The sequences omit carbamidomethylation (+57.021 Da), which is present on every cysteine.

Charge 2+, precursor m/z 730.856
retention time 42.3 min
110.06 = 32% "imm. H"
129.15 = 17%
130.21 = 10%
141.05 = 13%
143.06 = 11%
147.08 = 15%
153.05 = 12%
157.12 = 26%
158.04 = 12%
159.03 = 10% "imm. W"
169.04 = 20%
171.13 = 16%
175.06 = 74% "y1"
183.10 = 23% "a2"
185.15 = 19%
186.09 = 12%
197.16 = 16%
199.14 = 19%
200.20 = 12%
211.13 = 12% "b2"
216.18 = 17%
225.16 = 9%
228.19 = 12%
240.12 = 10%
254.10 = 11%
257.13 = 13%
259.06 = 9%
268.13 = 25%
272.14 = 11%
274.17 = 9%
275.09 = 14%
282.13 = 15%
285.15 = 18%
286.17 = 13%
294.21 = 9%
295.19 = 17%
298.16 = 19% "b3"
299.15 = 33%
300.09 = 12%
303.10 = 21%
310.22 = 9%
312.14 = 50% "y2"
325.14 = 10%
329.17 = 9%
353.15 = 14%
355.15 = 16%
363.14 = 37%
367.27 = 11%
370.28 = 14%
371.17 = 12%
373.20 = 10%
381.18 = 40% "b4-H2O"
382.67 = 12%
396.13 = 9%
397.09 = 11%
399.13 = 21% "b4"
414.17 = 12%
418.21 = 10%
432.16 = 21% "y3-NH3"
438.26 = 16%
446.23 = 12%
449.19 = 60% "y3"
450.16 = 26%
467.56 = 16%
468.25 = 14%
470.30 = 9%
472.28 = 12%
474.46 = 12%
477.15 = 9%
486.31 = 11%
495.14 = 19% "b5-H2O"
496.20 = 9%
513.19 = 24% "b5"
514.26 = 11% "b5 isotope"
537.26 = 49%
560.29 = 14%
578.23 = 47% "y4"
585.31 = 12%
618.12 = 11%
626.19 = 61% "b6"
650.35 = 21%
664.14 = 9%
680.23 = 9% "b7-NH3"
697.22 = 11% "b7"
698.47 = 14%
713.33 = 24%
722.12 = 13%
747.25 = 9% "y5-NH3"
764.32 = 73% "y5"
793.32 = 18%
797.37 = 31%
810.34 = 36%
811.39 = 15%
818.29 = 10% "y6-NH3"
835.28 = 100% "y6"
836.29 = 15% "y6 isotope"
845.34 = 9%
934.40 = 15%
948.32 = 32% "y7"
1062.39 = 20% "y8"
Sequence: (-17.03)-QVSTNLAWEHHR
Confidence: 99%
Elemental formula: C64H93N21O19 | Calculated mass: 1459.6957 Da | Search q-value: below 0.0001

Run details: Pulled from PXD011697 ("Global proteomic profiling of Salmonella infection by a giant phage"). The material is from Salmonella phage SPN3US. Protein digestion was performed with trypsin. Spectrometer: Orbitrap Fusion Lumos. Low-resolution MS/MS; allow 0.5 m/z on fragment masses.